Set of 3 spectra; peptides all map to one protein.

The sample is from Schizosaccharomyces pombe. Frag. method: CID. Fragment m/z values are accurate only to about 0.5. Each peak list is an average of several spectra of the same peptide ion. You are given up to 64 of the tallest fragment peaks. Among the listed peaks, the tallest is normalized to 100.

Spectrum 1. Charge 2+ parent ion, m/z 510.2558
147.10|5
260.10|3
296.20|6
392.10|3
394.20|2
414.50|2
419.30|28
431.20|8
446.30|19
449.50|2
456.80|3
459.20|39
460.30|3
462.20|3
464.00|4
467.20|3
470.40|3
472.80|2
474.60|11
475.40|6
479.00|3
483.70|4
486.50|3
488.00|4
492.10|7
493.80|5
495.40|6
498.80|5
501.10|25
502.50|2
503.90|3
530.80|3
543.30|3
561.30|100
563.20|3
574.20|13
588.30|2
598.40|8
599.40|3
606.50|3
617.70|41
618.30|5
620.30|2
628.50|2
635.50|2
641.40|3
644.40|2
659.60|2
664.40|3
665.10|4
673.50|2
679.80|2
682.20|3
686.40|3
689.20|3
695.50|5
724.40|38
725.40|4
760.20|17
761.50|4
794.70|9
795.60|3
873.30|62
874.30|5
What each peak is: y1 = 147.10 | y2 = 260.10 | b3 = 296.20 | y7^2 = 419.30 | a4 = 431.20 | y4 = 446.30 | b4 = 459.20 | b4 13C = 460.30 | prec-H2O^2 = 501.10 | y5-H2O = 543.30 | y5 = 561.30 | b5 = 574.20 | b6 = 689.20 | y6 = 724.40 | y6 13C = 725.40 | b7 = 760.20 | b8 = 873.30 | b8 13C = 874.30
First choice: Q[-17.0265]ALYDDAIK
Reliability: very strong, 99%

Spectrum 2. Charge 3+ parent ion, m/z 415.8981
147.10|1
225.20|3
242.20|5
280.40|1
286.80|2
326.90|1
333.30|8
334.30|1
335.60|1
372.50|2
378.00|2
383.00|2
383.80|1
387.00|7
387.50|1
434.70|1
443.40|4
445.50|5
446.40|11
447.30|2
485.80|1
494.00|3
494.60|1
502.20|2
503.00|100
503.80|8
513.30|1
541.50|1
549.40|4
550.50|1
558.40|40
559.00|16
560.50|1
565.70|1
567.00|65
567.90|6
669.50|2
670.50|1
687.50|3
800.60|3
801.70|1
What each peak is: b2-NH3 = 225.20 | b2 = 242.20 | y3 = 333.30 | y8^2 = 445.50 | y4 = 446.40 | y4 13C = 447.30 | y9-H2O^2 = 494.00 | y9^2 = 503.00 | y10^2 = 567.00 | b6 = 687.50 | b7 = 800.60 | b7 13C = 801.70
First choice: LQDRSSLLGEK
Reliability: very strong, 99%

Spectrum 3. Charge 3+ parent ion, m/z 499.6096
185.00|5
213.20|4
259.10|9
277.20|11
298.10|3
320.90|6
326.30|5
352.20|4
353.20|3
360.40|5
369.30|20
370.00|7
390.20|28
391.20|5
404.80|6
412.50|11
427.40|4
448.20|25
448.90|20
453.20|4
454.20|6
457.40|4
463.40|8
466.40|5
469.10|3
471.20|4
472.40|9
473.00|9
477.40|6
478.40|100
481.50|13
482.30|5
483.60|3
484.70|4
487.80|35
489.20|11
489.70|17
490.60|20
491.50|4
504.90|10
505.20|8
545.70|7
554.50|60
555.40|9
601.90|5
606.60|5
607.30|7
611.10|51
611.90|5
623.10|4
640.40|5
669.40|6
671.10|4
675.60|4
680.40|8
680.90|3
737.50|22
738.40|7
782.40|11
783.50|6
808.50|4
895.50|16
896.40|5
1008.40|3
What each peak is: b2-H2O = 259.10 | b2 = 277.20 | y7^2 = 369.30 | b3 = 390.20 | b3 13C = 391.20 | y8^2 = 404.80 | y9^2 = 448.20 | b4 = 489.20 | y10^2 = 504.90 | y11^2 = 554.50 | y12^2 = 611.10 | y6 = 640.40 | y13^2 = 675.60 | y7 = 737.50 | y7 13C = 738.40 | y8 = 808.50 | y9 = 895.50 | y9 13C = 896.40
First choice: M[+15.9949]EIVISAPHSGVLK
Reliability: very strong, 99%

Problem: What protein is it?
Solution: Pyruvate carboxylase (pyr1, Q9UUE1).

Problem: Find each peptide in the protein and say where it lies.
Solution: LQDRSSLLGEK (22-32), QALYDDAIK (287-295), MEIVISAPHSGVLK (1150-1163).

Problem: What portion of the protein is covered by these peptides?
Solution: 34 of 1185 residues (3%).